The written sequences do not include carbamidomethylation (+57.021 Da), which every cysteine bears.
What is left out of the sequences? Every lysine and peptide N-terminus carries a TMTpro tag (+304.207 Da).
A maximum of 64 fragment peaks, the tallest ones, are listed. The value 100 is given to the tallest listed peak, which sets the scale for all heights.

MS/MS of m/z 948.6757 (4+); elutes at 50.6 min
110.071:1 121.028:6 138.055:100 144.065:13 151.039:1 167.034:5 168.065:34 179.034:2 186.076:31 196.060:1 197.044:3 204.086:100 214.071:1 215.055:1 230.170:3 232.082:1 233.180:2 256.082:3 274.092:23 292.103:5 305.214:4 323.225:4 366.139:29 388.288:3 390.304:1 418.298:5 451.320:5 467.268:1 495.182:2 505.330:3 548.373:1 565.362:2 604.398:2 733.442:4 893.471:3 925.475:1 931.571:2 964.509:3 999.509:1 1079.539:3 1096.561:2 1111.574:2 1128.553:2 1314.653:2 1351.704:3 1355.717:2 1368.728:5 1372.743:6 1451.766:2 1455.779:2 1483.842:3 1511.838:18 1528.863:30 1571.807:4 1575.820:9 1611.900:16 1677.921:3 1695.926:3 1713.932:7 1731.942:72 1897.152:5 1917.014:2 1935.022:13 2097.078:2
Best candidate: LSVECANK plus an N-glycan near 2263 Da; its composition is open
How sure: 90%
Not ruled out: none
Peak identities:
451.320 y1+
565.362 y2+
925.475 y5+
1111.574 y7+
418.298 b1+
505.330 b2+
604.398 b3+
733.442 b4+
893.471 b5+
964.509 b6+
390.304 a1+
138.055 HexNAc fragment oxonium
144.065 HexNAc fragment oxonium
168.065 HexNAc-2H2O oxonium
186.076 HexNAc-H2O oxonium
204.086 HexNAc oxonium
274.092 NeuAc-H2O oxonium
292.103 NeuAc oxonium
366.139 HexHexNAc oxonium
1528.863 Y0+
1731.942 Y1+
1935.022 Y2+
2097.078 Y3+
305.214 cleaved tag

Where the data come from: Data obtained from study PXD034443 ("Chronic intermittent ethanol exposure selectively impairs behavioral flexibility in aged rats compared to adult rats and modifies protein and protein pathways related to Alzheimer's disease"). Species sampled: Rattus norvegicus. Proteins were cut into peptides with trypsin. Instrument of acquisition: Q Exactive HF.